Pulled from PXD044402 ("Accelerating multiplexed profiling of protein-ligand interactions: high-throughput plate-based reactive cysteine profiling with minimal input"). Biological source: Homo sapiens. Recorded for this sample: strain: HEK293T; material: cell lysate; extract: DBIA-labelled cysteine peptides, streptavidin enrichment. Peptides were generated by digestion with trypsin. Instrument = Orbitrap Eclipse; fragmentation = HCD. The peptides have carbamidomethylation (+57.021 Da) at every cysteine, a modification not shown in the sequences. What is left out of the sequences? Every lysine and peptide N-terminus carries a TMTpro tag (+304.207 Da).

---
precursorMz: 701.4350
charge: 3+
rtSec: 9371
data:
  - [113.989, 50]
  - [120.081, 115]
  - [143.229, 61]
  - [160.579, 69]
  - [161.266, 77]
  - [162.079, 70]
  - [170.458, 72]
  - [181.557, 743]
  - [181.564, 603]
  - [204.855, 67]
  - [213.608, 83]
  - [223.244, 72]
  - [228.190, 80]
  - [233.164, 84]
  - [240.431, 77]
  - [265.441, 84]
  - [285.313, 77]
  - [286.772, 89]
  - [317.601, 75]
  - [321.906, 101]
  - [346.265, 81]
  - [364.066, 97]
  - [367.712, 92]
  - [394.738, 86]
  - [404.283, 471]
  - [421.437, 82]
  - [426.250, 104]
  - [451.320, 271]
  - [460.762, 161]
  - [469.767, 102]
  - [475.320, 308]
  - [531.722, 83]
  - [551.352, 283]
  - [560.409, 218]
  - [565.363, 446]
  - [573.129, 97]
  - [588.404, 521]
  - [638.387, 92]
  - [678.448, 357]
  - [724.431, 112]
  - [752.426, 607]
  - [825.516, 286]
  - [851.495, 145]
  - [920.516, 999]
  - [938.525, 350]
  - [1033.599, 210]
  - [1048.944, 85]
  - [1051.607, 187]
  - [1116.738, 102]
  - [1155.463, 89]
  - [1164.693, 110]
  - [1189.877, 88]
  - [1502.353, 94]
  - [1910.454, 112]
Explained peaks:
m/z 451.320: y1
m/z 565.363: y2
m/z 678.448: y3
m/z 825.516: y4
m/z 404.283: b1
m/z 551.352: b2
m/z 638.387: b3
m/z 752.426: b4
m/z 851.495: b5
m/z 938.525: b6
m/z 1051.607: b7
m/z 1164.693: b8
m/z 920.516: b6-H2O
m/z 1033.599: b7-H2O
m/z 724.431: a4
m/z 120.081: imm F
Match: VFSNVSIILFLNK - 0.99
Mods: only the fixed ones | Elemental formula: C88[13C]14H166N18[15N]4O24 | Monoisotopic mass: 2101.2796 Da | Precursor error: +1.7 ppm | Bonds covered: 12 of 12 | Protein match: Guanine nucleotide-binding protein subunit alpha-13 (GNA13, Q14344) | Species: Homo sapiens